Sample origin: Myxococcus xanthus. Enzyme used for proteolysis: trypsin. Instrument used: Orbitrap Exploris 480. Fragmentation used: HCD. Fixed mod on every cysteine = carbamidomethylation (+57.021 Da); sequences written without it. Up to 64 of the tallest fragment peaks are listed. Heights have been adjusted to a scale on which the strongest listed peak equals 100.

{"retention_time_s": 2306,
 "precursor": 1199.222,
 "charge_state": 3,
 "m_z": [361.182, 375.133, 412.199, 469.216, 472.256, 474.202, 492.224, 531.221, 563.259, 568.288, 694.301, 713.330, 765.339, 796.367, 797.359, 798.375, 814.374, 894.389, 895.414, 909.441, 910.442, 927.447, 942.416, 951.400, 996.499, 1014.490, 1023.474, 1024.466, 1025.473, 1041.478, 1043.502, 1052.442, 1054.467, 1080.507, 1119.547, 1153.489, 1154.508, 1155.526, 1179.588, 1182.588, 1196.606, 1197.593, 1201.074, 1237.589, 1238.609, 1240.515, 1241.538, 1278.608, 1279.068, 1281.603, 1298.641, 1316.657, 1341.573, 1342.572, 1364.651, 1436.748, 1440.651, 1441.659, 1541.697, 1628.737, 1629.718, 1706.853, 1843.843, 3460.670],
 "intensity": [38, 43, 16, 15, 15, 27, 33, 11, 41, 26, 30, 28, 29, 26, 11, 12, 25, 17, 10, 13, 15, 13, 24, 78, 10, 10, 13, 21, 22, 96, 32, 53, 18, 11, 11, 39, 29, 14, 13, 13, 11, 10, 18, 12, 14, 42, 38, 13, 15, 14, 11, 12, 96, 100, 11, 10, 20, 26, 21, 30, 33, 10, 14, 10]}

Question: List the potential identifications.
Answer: DQMVGPWQVPVADCAVTLSTVTSTTGEAMAMGER (99%)

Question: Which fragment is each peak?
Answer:
  361.182 y3
  375.133 b3
  412.199 internal PWQ
  469.216 internal GPWQ
  474.202 b4
  492.224 y4
  531.221 b5
  563.259 y5
  694.301 y6
  765.339 y7
  894.389 y8
  942.416 b8
  951.400 y9
  1023.474 b9-H2O
  1024.466 b9-NH3
  1025.473 b9-NH3 13C
  1041.478 b9
  1052.442 y10
  1153.489 y11
  1237.589 b11
  1240.515 y12
  1341.573 y13
  1342.572 y13 13C
  1440.651 y14
  1441.659 y14 13C
  1541.697 y15
  1628.737 y16

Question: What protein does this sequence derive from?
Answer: Phosphoribosylformylglycinamidine synthase (purL, Q1D9V4), residues 669 to 702.